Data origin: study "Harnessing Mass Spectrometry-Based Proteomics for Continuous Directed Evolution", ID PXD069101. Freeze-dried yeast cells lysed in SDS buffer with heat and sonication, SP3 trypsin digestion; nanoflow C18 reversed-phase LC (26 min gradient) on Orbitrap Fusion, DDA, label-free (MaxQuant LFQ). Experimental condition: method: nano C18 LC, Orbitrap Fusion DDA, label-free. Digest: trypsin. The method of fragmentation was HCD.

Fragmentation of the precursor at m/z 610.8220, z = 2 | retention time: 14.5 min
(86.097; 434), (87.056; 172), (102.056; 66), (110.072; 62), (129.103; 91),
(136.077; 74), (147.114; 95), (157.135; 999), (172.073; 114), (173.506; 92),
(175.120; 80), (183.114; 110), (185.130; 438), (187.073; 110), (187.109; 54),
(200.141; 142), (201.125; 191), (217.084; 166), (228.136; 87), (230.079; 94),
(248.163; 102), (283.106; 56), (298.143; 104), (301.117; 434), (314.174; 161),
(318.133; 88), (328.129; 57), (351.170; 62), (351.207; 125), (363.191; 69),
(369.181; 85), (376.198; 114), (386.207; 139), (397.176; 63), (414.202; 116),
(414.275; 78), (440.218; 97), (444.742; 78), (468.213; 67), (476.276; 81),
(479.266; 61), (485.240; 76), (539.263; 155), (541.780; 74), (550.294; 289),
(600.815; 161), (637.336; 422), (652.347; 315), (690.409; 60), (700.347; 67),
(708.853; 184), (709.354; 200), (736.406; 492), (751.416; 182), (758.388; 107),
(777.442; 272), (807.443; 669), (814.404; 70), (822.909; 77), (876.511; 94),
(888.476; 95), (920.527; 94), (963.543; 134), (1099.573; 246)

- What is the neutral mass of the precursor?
  Multiplying (m/z − 1.00728) by 2 gives a neutral mass of 1219.629 Da.

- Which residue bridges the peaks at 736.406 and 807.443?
  The spacing comes out at 71.037. That corresponds to alanine (A), residue mass 71.037.

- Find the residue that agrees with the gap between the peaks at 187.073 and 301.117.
  The peaks are 114.044 apart, matching asparagine (N) with residue mass 114.043.

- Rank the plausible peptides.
  ADNLAVSAQGFK (near certain, 99%)

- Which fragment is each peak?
  - 147.114: y1
- 351.207: y3
- 479.266: y4
- 637.336: y6
- 736.406: y7
- 807.443: y8
- 920.527: y9
- 187.073: b2
- 301.117: b3
- 414.202: b4
- 485.240: b5
- 129.103: y1-H2O
- 283.106: b3-H2O
- 397.176: b4-NH3
- 468.213: b5-NH3
- 386.207: a4
- 86.097: imm L/I
- 87.056: imm N

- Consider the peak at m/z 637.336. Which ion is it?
  Assignment for m/z 637.336: y6, i.e. the last 6 residues (SAQGFK), charge 1+.

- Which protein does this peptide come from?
  Synaptobrevin homolog 1 (SNC1, P31109), residues 64 to 75.

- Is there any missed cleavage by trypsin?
  No, none.

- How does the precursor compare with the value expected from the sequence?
  The error is +8.0 ppm relative to the theoretical m/z of 610.8171.